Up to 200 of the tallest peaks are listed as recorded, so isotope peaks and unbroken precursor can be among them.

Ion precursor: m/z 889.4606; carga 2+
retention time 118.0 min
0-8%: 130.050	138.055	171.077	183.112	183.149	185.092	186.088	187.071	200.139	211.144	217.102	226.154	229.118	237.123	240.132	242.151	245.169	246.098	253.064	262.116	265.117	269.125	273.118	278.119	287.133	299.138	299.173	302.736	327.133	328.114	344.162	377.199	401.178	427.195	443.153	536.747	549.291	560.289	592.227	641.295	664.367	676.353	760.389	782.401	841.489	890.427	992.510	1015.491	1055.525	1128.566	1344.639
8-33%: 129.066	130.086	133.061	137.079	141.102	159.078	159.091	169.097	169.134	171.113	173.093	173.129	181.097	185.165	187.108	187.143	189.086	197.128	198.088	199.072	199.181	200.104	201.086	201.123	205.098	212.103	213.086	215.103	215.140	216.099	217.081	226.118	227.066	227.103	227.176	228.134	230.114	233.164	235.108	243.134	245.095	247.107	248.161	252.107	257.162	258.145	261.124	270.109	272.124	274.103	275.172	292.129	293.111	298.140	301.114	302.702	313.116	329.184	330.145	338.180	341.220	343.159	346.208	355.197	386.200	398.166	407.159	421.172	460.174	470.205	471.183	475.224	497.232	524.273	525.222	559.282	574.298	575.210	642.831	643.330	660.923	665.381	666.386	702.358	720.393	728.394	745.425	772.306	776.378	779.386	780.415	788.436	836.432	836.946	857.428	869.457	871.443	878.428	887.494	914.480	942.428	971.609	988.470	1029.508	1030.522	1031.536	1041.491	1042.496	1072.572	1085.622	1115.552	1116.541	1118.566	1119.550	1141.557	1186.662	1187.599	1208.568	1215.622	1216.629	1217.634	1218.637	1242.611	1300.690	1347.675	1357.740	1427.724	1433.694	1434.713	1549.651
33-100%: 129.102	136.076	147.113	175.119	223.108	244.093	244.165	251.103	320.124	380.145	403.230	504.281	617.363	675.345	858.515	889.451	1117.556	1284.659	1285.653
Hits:
* FGDTGNTNLLQLTGAQK (0.99)
PTMs: none; Error: +3.4 ppm; Backbone bonds with an ion: 13 of 16; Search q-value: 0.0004; Protein match: Uridine 5'-monophosphate synthase (umps-1, G5EDZ2); Position in protein: 327-343; Organism: Caenorhabditis elegans; Observed mass: 1776.907 Da
Peak annotations: 147.113 = y1; 275.172 = y2; 346.208 = y3; 403.230 = y4; 504.281 = y5; 617.363 = y6; 745.425 = y7; 858.515 = y8; 1085.622 = y10; 1186.662 = y11; 1357.740 = y13; 205.098 = b2; 320.124 = b3; 421.172 = b4; 592.227 = b6; 129.102 = y1-H2O; 130.086 = y1-NH3; 257.162 = y2-H2O; 258.145 = y2-NH3; 329.184 = y3-NH3; 386.200 = y4-NH3; 728.394 = y7-NH3; 841.489 = y8-NH3; 575.210 = b6-NH3; 1015.491 = b10-H2O; 292.129 = a3; 212.103 = internal TGA-H2O; 230.114 = internal TGA; 273.118 = internal TGN; 274.103 = internal GDT; 341.220 = internal NLL

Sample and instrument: The study covers Caenorhabditis elegans and Homo sapiens. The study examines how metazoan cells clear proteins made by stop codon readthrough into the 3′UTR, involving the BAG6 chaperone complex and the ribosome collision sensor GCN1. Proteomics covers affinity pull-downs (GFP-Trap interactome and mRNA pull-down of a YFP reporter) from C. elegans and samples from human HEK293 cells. Digestion protease: trypsin. Measured on Q Exactive HF (HCD).